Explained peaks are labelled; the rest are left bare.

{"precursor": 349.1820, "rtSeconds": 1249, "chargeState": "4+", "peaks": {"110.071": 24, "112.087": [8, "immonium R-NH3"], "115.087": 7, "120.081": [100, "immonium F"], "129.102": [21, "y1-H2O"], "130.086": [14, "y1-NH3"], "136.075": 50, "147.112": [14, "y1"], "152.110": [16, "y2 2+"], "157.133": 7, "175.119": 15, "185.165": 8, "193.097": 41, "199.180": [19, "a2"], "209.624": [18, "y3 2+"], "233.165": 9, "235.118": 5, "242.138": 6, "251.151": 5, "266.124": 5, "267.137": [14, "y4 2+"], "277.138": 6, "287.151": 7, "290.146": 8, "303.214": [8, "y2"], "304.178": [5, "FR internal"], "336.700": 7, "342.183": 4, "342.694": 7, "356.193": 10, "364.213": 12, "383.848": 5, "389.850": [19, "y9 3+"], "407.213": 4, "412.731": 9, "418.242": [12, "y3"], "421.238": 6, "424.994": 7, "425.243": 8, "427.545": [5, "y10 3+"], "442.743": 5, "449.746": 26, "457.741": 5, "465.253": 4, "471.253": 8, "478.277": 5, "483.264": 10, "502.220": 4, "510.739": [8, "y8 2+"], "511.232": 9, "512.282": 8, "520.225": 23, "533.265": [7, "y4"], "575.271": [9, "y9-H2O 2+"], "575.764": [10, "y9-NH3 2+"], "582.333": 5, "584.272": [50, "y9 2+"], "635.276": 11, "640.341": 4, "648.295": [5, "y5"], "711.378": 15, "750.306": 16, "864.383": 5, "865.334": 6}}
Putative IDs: {"LIFRESDN[+0.9840]DRK": "almost certain, 99%"}
Molecular formula: C59H96N18O21; Monoisotopic mass: 1392.6997 Da; Precursor error: -0.6 ppm; Cleavages seen: 8 of 10; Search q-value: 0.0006

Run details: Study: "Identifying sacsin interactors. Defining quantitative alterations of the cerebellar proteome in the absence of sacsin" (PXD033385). Organisms in this study: Homo sapiens and Mus musculus. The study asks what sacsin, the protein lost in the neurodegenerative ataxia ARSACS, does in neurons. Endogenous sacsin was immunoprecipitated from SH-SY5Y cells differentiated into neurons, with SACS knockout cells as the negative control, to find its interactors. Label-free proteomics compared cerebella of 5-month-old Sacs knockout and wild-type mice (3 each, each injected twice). The sample: strain: C57BL/6; material: cerebellum; genotype: wild type; extract: whole tissue lysate (8 M urea); method: Orbitrap Exploris 480. Enzyme used for proteolysis: trypsin. For these spectra the fragmentation method was HCD.